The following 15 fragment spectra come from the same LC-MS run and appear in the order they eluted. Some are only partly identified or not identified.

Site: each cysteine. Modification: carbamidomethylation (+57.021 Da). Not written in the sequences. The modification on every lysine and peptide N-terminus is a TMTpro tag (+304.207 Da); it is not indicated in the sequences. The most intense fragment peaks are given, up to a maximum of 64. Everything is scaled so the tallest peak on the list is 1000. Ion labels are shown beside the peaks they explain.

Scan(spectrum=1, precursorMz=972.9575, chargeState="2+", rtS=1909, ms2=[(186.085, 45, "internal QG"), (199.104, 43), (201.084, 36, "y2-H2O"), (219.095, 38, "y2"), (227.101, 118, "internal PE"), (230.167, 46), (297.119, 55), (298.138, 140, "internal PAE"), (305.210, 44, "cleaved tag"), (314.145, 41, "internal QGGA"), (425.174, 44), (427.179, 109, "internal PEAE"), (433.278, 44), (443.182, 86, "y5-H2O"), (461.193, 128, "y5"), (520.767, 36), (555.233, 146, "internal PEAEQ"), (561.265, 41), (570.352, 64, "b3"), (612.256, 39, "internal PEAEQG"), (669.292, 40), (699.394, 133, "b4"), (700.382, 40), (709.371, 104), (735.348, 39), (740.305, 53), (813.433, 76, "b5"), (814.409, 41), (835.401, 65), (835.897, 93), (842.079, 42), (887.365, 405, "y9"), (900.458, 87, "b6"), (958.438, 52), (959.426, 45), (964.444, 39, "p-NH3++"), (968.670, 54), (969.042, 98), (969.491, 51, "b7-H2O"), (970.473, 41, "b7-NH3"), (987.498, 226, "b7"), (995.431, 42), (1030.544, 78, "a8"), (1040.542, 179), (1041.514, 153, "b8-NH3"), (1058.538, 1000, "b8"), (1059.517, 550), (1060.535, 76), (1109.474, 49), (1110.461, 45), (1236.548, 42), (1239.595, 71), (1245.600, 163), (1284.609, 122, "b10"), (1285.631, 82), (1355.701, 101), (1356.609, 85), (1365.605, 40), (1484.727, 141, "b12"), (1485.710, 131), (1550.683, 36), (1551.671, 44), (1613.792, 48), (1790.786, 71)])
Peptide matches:
#1 PPAENSSAPEAEQGGAE | 90%
Modified residues: only the fixed ones | Precursor error: -1.5 ppm | Share of listed intensity explained: 55% | Cleavages seen: 9 of 16 | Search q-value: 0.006 | Measured neutral mass: 1943.900 Da | Cleavage: one end was not made by the enzyme | Stretches of unproven order: P1-A3, P9-E10, A11-E12, Q13-G15, A16-E17

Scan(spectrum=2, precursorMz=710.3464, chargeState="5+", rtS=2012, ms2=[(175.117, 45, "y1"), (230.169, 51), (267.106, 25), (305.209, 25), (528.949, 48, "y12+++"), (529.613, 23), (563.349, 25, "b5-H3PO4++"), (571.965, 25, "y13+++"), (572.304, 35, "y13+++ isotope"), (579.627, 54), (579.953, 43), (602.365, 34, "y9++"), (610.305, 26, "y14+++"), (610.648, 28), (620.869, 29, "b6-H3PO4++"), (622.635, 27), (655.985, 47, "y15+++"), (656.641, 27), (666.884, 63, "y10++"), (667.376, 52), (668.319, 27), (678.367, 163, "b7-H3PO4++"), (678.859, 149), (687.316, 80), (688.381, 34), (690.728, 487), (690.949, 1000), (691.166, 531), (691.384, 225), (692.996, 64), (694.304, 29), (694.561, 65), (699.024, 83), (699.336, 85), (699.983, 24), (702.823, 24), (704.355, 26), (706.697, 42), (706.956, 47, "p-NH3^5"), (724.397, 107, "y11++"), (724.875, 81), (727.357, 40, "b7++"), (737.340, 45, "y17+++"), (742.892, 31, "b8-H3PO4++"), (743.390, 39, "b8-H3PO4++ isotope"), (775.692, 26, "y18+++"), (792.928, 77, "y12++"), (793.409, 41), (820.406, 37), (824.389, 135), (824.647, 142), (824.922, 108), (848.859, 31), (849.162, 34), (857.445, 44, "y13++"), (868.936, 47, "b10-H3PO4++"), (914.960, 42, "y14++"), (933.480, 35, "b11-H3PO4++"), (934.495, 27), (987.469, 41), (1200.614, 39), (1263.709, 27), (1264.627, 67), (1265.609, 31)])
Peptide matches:
#1 TKFAS(ph)DDEHDEHDENGATGPVKR | 75%
#2 T(ph)KFASDDEHDEHDENGATGPVKR | 25%
These differ only in where the modification sits.
From protein: Lupus La protein (SSB, P05455) | Measured neutral mass: 3546.696 Da

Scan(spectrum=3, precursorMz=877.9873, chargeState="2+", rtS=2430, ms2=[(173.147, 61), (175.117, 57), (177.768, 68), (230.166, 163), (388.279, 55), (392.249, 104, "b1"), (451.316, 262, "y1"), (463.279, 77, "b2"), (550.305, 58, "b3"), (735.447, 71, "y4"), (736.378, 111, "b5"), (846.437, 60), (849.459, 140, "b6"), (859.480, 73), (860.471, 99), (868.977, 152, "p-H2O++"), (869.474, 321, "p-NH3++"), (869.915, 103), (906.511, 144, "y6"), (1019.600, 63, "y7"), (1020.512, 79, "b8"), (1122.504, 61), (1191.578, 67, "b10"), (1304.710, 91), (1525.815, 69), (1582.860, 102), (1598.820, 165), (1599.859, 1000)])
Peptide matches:
#1 SASGELGNGNIK | 99%
Modified residues: only the fixed ones | Precursor error: -12.5 ppm | Share of listed intensity explained: 43% | Cleavages seen: 8 of 11 | Measured neutral mass: 1753.960 Da | Cleavage: one end was not made by the enzyme | Stretches of unproven order: G4-E5, G7-N8, G9-N10

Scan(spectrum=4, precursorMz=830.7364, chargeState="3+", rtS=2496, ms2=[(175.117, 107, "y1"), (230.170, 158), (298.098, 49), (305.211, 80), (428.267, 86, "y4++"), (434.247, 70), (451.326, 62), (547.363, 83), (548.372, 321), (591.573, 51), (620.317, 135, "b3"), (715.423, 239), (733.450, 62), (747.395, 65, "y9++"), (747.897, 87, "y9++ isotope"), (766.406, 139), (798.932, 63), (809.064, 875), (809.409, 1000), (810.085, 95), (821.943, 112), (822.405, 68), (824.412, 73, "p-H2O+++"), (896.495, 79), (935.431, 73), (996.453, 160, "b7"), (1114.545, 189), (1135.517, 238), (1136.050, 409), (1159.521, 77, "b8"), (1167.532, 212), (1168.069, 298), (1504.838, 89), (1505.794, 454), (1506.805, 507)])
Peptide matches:
#1 EADSSSDYVNM(ox)DFTKR as its M+1 isotope | 60%
#2 other | 40%
Measured neutral mass: 2489.187 Da (M+1 peak)

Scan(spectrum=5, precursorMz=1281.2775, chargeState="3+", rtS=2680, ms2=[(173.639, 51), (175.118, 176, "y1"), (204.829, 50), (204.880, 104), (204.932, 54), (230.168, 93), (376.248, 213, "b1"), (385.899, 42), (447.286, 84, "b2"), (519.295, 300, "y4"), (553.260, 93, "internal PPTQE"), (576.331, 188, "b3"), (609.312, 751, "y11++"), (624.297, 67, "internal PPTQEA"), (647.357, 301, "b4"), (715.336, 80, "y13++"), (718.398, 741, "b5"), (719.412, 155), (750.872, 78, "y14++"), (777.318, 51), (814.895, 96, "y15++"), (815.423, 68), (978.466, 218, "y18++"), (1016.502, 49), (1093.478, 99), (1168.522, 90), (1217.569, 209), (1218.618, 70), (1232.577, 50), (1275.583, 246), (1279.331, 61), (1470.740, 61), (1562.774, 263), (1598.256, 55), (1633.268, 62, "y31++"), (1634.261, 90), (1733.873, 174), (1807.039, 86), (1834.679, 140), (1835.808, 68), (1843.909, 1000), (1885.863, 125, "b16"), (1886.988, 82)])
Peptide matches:
#1 AAEAAPPTQEAQGETEPTEQAPDALEQAADTSRR as its M+1 isotope | 85%
#2 other | 15%
Modified residues: only the fixed ones | Share of listed intensity explained: 50% | Cleavages seen: 12 of 33 | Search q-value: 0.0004 | From protein: Cell cycle and apoptosis regulator protein 2 (CCAR2, Q8N163) | Measured neutral mass: 3840.811 Da (M+1 peak) | Stretches of unproven order: P6-E16, P17-E19, P22-D23, A24-D30, T31-R33

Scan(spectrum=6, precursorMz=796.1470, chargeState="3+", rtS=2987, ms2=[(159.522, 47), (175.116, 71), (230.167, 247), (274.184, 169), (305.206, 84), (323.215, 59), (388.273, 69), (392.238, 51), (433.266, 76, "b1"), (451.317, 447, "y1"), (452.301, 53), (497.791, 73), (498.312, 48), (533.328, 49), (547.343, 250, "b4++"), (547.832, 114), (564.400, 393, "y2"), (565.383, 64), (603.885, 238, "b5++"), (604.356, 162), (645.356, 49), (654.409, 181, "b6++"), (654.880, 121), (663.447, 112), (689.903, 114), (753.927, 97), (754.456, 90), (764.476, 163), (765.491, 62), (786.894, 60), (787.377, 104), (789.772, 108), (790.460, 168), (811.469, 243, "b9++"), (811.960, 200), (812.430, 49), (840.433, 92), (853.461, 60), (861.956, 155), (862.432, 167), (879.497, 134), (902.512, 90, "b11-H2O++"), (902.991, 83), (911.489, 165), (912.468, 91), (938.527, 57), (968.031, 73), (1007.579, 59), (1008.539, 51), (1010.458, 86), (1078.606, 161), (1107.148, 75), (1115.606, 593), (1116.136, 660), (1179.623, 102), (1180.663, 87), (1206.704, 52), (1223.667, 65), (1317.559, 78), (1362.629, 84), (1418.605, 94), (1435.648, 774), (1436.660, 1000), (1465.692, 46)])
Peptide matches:
#1 QKEVITAQDTVIK as its M+1 isotope | 65%
#2 QKEVITAQ(deam)DTVIK | 20%
#3 other | 15%
Deamidation and a 13C precursor both add about 1 Da.
From protein: Structural maintenance of chromosomes protein 2 (SMC2, O95347) | Measured neutral mass: 2385.419 Da (M+1 peak)

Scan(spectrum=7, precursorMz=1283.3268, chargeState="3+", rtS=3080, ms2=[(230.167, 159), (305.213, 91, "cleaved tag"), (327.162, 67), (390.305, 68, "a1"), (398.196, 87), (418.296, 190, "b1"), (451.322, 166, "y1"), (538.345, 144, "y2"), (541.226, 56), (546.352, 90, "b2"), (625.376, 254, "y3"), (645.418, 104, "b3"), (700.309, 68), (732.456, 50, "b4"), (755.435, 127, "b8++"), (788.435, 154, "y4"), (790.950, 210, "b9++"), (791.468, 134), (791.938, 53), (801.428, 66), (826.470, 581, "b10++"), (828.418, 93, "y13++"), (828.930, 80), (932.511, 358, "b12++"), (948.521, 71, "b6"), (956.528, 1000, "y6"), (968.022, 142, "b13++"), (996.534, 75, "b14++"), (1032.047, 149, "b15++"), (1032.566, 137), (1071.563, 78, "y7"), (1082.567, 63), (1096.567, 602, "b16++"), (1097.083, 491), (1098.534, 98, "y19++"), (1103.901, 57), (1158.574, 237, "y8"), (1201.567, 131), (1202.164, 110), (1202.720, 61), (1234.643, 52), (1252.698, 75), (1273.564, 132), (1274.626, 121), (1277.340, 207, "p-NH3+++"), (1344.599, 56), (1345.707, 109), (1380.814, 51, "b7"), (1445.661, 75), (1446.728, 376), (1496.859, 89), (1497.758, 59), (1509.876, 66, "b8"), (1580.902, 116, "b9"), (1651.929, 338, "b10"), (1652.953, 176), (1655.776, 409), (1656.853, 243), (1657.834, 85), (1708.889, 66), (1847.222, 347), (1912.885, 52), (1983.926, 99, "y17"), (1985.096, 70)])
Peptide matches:
#1 IQVSSEKEAAPDAGAEPITADSDPAYSSK as its M+1 isotope | 99%
Modified residues: only the fixed ones | Share of listed intensity explained: 58% | Cleavages seen: 21 of 28 | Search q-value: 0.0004 | From protein: Cell cycle and apoptosis regulator protein 2 (CCAR2, Q8N163) | Measured neutral mass: 3846.959 Da (M+1 peak) | Stretches of unproven order: S5-E6, P11-D12, P17-D21, P24-A25

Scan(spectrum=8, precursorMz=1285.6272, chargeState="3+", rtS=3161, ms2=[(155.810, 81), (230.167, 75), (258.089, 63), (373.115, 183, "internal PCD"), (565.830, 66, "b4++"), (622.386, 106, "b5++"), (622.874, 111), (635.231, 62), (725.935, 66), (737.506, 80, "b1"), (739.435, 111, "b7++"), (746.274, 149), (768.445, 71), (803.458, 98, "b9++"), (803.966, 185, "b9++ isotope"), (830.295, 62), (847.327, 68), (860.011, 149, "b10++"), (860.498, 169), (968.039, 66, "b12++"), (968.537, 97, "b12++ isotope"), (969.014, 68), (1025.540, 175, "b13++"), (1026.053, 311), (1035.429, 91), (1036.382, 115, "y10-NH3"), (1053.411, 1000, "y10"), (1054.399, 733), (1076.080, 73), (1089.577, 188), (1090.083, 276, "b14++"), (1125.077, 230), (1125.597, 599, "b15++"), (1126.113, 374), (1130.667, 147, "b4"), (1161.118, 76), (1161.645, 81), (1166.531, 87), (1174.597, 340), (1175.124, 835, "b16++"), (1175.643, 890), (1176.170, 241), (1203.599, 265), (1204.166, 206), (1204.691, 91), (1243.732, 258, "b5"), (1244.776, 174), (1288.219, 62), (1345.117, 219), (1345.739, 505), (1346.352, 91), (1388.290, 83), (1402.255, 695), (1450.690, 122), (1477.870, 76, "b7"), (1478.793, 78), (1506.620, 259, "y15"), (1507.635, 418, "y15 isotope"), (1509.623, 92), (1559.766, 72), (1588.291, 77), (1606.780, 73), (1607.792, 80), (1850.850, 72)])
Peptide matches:
#1 KYTELPHGAISEDQ(deam)AVGPADIPCDSTGQTST | 60%
#2 KYTELPHGAISEDQAVGPADIPCDSTGQTST as its M+1 isotope | 10%
#3 other | 30%
Deamidation and a 13C precursor both add about 1 Da.
Measured neutral mass: 3853.860 Da

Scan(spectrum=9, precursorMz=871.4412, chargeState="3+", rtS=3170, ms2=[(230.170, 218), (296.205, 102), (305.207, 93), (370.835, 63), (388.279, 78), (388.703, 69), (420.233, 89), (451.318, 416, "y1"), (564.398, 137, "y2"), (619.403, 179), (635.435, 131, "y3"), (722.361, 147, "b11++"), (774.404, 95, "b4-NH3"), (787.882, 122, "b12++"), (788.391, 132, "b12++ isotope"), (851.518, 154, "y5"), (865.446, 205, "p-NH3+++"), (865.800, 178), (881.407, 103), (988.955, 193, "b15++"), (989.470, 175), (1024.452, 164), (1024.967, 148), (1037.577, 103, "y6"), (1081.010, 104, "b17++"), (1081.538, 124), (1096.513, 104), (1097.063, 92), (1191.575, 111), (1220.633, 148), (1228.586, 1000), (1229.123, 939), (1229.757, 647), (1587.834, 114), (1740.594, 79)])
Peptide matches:
#1 DNTRPGANSPEMWSEAIK as its M+1 isotope | 85%
#2 other | 15%
Modified residues: only the fixed ones | Share of listed intensity explained: 28% | Cleavages seen: 6 of 17 | Measured neutral mass: 2611.302 Da (M+1 peak) | Stretches of unproven order: D1-E11, S14-E15

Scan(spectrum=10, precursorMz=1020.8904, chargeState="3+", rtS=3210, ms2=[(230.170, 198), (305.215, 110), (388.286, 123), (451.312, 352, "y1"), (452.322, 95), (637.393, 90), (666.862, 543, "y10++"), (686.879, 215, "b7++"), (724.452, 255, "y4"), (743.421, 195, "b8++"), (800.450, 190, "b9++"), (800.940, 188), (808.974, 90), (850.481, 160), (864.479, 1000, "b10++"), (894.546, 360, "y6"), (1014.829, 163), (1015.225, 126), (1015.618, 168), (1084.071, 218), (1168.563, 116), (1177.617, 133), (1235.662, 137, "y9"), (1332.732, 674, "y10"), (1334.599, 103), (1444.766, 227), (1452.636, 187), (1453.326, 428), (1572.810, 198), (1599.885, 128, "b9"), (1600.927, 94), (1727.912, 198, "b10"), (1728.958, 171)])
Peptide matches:
#1 TGSNEFKLNQPPEDGISSVK as its M+1 isotope | 90%
Modified residues: only the fixed ones | Share of listed intensity explained: 56% | Cleavages seen: 8 of 19 | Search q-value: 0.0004 | Measured neutral mass: 3059.649 Da (M+1 peak) | Stretches of unproven order: T1-K7, P12-D14, G15-I16, S17-V19

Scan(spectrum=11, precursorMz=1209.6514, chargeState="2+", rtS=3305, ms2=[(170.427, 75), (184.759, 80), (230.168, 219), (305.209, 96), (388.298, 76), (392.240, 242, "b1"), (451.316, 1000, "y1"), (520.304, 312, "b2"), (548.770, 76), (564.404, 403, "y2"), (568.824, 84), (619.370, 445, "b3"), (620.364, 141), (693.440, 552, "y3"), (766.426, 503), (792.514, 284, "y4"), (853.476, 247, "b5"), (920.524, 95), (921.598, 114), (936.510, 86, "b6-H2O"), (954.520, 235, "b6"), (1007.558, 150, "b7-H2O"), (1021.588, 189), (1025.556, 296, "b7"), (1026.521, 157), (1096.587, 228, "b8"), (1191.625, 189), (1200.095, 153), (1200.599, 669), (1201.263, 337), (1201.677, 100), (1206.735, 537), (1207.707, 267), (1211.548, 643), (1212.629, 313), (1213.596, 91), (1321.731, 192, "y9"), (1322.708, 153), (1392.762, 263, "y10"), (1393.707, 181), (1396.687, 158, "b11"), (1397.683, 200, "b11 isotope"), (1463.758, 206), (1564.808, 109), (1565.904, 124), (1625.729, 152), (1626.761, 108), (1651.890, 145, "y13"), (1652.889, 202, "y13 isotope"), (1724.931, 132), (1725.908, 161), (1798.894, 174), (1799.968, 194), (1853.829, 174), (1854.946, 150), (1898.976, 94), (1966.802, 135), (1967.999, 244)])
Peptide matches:
#1 SQVFSTAADGQTQVEIK as its M+1 isotope | 90%
Modified residues: only the fixed ones | Share of listed intensity explained: 42% | Cleavages seen: 13 of 16 | Measured neutral mass: 2417.288 Da (M+1 peak) | Stretches of unproven order: D9-Q11, T12-Q13

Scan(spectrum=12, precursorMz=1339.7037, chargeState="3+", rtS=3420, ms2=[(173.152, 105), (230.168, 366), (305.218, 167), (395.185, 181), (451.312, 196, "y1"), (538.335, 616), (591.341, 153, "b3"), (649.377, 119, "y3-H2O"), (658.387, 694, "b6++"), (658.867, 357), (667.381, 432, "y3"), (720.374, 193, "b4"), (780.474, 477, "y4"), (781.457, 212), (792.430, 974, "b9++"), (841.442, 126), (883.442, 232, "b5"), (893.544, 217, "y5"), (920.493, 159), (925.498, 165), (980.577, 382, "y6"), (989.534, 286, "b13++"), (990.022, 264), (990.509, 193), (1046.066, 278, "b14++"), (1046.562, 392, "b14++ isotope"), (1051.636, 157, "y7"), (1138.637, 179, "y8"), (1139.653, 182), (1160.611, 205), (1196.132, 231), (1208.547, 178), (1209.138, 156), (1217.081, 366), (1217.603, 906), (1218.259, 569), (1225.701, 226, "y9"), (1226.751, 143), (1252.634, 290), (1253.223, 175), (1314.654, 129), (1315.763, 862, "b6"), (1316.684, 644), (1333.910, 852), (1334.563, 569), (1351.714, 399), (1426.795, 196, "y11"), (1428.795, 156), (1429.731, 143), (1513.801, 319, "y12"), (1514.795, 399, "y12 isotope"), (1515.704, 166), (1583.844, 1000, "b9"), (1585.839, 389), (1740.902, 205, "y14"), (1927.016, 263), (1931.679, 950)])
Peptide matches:
#1 TGQEYKPGNPPAEIGQNISSNSSASILESK as its M+1 isotope | 30%
#2 TGQEYKPGN(deam)PPAEIGQNISSNSSASILESK | 10%
#3 TGQEYKPGNPPAEIGQN(deam)ISSNSSASILESK | 10%
#4 TGQEYKPGNPPAEIGQ(deam)NISSNSSASILESK | 5%
#5 other | 45%
Measured neutral mass: 4016.089 Da (M+1 peak)

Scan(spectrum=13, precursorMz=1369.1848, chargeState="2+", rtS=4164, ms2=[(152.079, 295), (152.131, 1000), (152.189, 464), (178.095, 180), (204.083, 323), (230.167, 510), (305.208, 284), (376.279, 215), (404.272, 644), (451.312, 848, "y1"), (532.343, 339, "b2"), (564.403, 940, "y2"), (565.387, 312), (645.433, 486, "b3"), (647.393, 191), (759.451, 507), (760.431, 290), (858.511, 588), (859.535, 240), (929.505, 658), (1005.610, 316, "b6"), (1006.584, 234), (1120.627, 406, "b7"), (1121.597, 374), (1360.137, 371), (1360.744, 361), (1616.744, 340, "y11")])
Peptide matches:
#1 VQLNVFDEQGEEDSYDLK as its M+1 isotope | 90%
Modified residues: only the fixed ones | Share of listed intensity explained: 31% | Cleavages seen: 6 of 17 | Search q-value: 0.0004 | Measured neutral mass: 2736.355 Da (M+1 peak) | Stretches of unproven order: V1-Q2, N4-F6, E8-D16

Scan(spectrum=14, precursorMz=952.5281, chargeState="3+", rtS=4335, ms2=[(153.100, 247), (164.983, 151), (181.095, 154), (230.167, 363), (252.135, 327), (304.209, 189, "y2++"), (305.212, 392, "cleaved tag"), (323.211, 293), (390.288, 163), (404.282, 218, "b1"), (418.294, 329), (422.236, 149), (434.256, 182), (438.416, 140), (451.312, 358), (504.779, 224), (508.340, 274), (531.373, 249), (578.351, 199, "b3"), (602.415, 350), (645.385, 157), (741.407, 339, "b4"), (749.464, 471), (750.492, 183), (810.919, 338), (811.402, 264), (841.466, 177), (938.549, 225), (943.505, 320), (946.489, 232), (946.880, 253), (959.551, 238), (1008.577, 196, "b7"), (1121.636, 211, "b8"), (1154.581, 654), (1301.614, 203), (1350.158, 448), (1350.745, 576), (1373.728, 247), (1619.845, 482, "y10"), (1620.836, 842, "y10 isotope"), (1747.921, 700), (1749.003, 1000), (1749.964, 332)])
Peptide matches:
#1 VSSYPVALIPGQFQEYYKR as its M+2 isotope | 65%
#2 other | 35%
Measured neutral mass: 2854.562 Da (M+2 peak)

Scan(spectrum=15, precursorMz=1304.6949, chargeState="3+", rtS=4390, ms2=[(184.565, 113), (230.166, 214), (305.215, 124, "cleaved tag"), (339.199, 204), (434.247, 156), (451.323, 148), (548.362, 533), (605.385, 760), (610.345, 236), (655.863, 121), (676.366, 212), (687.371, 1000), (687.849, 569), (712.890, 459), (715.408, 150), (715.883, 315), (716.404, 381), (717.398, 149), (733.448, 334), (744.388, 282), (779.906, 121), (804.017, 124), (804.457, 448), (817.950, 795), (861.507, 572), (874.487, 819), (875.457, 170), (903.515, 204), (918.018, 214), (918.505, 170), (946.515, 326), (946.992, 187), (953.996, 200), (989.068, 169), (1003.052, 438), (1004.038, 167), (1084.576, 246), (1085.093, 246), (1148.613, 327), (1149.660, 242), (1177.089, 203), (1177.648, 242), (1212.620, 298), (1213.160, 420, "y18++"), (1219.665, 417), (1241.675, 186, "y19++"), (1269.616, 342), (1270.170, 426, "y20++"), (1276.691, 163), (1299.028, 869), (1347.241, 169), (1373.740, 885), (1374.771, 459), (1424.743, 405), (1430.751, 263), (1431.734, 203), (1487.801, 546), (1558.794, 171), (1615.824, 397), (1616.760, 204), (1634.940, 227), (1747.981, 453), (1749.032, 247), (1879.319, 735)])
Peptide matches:
#1 QIPPTVDGM(ox)LGGYGHISSIDINSSRKFLQR as its M+1 isotope | 30%
#2 other | 70%
Measured neutral mass: 3911.063 Da (M+1 peak)

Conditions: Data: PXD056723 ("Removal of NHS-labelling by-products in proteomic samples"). The study covers Homo sapiens and Bos taurus. Recorded for this sample: strain: Expi293; material: cell line tryptic peptides; treatment: Tris quench. Protein digestion was performed with trypsin. For these measurements the instrument was Orbitrap Ascend and fragmentation was done by HCD.